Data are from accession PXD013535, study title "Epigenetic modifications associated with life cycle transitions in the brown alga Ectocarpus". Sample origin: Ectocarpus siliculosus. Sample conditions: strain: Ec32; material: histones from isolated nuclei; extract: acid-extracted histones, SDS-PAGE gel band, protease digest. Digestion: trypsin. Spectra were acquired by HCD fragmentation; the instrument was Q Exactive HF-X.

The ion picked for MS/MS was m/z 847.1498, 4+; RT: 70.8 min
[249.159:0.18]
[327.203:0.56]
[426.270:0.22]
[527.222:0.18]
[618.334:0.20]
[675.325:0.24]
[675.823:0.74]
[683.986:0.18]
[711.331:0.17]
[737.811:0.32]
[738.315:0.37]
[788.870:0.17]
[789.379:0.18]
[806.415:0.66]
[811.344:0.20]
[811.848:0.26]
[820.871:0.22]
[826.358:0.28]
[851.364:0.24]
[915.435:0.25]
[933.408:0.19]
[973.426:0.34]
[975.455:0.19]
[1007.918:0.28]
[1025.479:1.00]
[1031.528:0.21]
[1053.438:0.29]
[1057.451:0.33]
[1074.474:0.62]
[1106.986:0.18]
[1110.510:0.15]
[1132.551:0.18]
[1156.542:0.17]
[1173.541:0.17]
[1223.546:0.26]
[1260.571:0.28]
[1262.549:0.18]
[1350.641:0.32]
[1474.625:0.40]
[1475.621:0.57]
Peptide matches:
1) GRGGSTGYDMAVALPGLQSGVEGDAEMFKENNK	weak
Peak annotations:
ion	m/z
b11^2	527.222
y19^3	683.986
b9	851.364
y19^2	1025.479
b11	1053.438
y9	1110.510
b13	1223.546